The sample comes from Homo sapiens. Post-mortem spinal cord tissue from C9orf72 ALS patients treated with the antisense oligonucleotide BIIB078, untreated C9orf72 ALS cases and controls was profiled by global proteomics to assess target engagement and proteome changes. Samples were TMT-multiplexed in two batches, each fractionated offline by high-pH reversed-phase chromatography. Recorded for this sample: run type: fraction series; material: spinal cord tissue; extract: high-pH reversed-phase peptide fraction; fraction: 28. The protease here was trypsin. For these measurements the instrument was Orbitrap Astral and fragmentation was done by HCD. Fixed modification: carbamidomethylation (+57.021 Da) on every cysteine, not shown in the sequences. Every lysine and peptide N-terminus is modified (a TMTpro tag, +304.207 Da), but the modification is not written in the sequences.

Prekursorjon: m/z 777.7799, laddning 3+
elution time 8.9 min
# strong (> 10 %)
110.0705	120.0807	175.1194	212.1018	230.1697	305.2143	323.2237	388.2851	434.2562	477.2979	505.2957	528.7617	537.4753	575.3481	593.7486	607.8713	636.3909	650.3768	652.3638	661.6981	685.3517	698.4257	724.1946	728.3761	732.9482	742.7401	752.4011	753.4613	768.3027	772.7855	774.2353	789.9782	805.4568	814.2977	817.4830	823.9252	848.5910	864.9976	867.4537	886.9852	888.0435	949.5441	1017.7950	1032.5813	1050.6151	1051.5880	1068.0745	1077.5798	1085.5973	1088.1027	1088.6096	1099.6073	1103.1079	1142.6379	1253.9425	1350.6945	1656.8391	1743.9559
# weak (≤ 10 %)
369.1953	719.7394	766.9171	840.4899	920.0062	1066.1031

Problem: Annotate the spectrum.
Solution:
120.0807  immonium F
175.1194  y1
305.2143  whole tag
434.2562  b1
477.2979  a2
505.2957  b2
575.3481  y5
650.3768  b6++
652.3638  b3
732.9482  y10++
789.9782  y11++
805.4568  b9++
840.4899  y12++
867.4537  b5
949.5441  y14++
1032.5813  y9

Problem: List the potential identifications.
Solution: EAFTNKPNVFTVVTR
Conf.: 99%

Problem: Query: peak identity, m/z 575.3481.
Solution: m/z 575.3481 is identified as y5, representing the last 5 residues (TVVTR), charge 1+.